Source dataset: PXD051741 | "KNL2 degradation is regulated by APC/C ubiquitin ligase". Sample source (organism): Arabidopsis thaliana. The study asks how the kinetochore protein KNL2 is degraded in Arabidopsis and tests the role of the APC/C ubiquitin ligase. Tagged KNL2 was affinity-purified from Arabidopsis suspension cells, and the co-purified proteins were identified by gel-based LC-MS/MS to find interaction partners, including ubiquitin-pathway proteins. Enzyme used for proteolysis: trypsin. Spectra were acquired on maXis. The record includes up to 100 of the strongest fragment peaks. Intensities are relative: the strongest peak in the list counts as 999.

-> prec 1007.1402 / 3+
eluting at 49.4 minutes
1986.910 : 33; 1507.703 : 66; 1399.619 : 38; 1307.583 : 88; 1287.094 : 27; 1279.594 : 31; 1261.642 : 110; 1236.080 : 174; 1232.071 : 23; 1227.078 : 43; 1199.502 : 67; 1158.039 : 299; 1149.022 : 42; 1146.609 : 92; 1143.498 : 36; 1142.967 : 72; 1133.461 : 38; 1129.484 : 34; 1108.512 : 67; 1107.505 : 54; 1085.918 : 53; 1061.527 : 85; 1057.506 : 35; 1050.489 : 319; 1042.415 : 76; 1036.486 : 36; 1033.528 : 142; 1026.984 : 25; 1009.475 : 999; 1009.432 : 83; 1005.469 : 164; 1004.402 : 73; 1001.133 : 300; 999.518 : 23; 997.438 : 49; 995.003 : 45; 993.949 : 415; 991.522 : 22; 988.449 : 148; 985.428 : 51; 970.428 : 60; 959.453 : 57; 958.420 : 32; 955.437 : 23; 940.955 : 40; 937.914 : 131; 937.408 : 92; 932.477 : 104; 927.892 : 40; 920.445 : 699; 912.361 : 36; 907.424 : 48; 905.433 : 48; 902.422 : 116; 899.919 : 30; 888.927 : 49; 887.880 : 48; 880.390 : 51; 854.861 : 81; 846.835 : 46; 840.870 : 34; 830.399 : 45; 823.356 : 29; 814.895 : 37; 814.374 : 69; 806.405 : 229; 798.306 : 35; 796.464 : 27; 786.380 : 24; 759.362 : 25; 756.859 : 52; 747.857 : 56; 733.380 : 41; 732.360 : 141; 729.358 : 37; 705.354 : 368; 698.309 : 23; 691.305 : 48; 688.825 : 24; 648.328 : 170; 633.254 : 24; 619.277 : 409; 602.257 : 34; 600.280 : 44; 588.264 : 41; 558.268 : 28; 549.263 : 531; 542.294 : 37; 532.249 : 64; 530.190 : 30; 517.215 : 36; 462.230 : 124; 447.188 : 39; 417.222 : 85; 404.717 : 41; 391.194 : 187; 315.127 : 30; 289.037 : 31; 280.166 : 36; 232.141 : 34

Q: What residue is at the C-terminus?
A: R = arginine.

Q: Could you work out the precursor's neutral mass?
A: By the relation M = (m/z − 1.00728) × 3, M is 3018.399 Da.

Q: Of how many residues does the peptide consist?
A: It has 29 residues.

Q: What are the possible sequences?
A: VAMQQSATDHATGTIDMDLINTGVSASER
P(correct): 0.99

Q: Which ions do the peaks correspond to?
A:
ion	m/z
y3	391.194
y4	462.230
y5	549.263
b5	558.268
y6	648.328
b14-H2O(2+)	691.305
y7	705.354
b15-H2O(2+)	747.857
b15(2+)	756.859
y8	806.405
b16(2+)	814.374
y9-H2O	902.422
y9	920.445
b18(2+)	937.408
b18(2+) isotope	937.914
b19-NH3(2+)	985.428
b19(2+)	993.949
precursor-H2O(3+)	1001.133
y10	1033.528
b20(2+)	1050.489
b21(2+)	1107.505
y11	1146.609
b22-H2O(2+)	1149.022
b22(2+)	1158.039
b24-H2O(2+)	1227.078
b24(2+)	1236.080
y12	1261.642
b25(2+)	1279.594
y25-NH3(2+)	1287.094
b14	1399.619
y14	1507.703
b19	1986.910